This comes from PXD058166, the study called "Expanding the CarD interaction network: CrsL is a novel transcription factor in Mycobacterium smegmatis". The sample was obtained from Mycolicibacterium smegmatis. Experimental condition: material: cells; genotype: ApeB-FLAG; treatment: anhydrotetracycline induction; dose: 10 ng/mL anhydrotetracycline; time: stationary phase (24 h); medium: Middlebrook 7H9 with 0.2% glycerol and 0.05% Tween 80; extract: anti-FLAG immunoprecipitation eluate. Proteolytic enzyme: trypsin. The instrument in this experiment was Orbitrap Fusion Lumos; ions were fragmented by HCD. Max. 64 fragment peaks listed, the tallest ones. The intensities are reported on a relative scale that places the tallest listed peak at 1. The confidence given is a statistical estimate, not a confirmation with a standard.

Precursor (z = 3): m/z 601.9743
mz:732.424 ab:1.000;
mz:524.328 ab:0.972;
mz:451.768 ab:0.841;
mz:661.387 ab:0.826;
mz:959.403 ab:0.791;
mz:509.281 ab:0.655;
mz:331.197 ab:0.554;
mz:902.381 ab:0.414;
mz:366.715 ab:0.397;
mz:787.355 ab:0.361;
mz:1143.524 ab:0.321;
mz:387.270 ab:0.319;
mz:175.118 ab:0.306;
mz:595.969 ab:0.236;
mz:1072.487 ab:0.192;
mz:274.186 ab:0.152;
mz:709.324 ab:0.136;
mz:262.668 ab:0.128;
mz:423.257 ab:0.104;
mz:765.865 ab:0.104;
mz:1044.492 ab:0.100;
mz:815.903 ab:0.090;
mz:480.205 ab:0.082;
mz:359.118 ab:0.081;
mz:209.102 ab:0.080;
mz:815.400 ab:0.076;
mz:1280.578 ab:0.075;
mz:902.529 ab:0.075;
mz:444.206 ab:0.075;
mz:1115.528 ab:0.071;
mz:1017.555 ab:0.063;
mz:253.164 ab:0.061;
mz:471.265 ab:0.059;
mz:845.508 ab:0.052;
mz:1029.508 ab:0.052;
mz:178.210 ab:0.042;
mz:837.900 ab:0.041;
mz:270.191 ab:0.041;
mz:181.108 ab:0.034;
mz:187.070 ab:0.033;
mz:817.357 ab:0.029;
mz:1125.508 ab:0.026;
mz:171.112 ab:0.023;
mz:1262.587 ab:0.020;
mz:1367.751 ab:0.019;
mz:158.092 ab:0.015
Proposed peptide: LRDESADDGIAHHLVR
Chance of being right: 99%
Alternatives: none in contention
PTMs: none | Chemical formula: C75H122N26O26 | Calculated mass: 1802.9024 Da | Backbone bonds with an ion: 10 of 15 | Protein: Probable M18 family aminopeptidase 2 (apeB, I7FLC6) | Organism: Mycolicibacterium smegmatis
Fragment ions: 158.092 -> y1-17; 171.112 -> int(GI); 175.118 -> y1; 181.108 -> int(AH-28); 187.070 -> int(AD); 209.102 -> int(AH); 253.164 -> b2-17; 262.668 -> y4(2+); 270.191 -> b2; 274.186 -> y2; 331.197 -> y5(2+); 359.118 -> int(ADDG); 366.715 -> y6(2+); 387.270 -> y3; 423.257 -> y7(2+); 451.768 -> y8(2+); 480.205 -> b9(2+); 509.281 -> y9(2+); 524.328 -> y4; 595.969 -> parent-18(3+); 661.387 -> y5; 709.324 -> b13(2+); 732.424 -> y6; 765.865 -> b14(2+); 787.355 -> b7; 815.400 -> b15(2+); 815.903 -> b15(2+) iso1; 845.508 -> y7; 902.381 -> b8; 902.529 -> y8; 959.403 -> b9; 1017.555 -> y9; 1044.492 -> a10; 1072.487 -> b10; 1115.528 -> a11; 1125.508 -> b11-18; 1143.524 -> b11; 1280.578 -> b12